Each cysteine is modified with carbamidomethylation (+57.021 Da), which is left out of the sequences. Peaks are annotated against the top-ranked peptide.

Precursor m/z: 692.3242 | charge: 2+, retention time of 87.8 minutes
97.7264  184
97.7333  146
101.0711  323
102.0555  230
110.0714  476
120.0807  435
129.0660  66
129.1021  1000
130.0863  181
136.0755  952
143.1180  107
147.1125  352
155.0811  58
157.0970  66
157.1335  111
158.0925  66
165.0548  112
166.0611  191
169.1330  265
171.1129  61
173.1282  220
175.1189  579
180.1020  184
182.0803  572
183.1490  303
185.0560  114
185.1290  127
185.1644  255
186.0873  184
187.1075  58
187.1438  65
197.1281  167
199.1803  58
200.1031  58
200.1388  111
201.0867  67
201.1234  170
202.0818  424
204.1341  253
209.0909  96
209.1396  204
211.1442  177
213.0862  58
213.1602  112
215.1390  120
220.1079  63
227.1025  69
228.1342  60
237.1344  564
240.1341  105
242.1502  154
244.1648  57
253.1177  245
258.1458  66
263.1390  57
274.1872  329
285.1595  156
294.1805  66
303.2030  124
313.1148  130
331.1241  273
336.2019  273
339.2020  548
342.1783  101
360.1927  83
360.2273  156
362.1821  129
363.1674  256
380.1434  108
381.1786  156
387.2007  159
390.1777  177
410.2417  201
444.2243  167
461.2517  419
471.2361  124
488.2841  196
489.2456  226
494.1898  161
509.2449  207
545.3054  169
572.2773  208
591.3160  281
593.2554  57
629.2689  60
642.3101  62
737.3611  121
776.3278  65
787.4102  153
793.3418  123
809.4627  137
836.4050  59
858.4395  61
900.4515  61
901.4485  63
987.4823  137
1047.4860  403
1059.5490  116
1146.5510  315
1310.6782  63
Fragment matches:
y1 +Y	182.0803
y2 +A	253.1177
y3 +Q	381.1786
y5 +PI	591.3160
b2 +NS	202.0818
b3 +E	331.1241
b4 +Y	494.1898
b5 +V	593.2554
b7 +AE	793.3418
y3-H2O	363.1674
b2-NH3	185.0560
b3-H2O	313.1148
imm(Q)	101.0711
imm(E)	102.0555
imm(Y)	136.0755
Peptide: NSEYVAEPIQAY
Certainty: firm, 99%
Modifications: none
Precursor error: -1.1 ppm
Explained intensity: 22%
Backbone bonds with an ion: 8 of 11
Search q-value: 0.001
Organism: Mus musculus
Neutral mass: 1382.634 Da

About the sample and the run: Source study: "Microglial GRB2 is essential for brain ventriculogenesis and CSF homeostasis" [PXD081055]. The sample under study is from Mus musculus. Sample conditions: material: whole brain; genotype: wild type (Grb2 fl/fl control). The enzyme used for digestion was trypsin. MS instrument: Q Exactive Plus | fragmentation: HCD.